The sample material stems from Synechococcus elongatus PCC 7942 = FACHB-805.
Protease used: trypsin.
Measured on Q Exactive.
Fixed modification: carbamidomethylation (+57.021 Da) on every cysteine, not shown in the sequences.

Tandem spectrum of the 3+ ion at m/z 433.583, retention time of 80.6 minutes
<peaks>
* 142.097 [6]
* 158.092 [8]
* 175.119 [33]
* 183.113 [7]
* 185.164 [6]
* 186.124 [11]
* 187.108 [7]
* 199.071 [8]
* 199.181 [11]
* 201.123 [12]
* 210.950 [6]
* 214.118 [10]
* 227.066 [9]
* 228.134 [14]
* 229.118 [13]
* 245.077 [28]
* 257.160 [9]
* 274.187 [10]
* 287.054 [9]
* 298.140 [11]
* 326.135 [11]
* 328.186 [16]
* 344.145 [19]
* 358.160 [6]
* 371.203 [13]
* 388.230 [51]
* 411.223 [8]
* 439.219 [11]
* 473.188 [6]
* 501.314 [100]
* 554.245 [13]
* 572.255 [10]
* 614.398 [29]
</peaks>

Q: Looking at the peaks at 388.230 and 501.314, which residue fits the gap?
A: Between the peaks lies a gap of 113.084, matching leucine or isoleucine (L/I), for which the residue mass is 113.084.

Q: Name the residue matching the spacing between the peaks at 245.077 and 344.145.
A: The spacing of 99.068 matches valine (V), whose residue mass is 99.068.

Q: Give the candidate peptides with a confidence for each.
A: EDVLDILLNVR (almost certain)

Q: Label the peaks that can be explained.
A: {"y_1-NH3": 158.092, "y_1": 175.119, "int. NV-CO": 186.124, "int. LD-CO": 201.123, "int. NV": 214.118, "b_2-H2O": 227.066, "int. LN": 228.134, "int. LD": 229.118, "b_2": 245.077, "y_2-NH3": 257.160, "y_2": 274.187, "b_3-H2O": 326.135, "int. DVL": 328.186, "b_3": 344.145, "y_3-NH3": 371.203, "y_3": 388.230, "b_4-H2O": 439.219, "y_4": 501.314, "b_5-H2O": 554.245, "b_5": 572.255, "y_5": 614.398}

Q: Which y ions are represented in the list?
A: y1, y2, y3, y4 and y5.

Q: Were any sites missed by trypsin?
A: There are none.

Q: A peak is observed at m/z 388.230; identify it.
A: The signal at m/z 388.230 is annotated y_3: the last 3 residues (NVR), charge 1+.

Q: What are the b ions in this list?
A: b2, b3 and b5.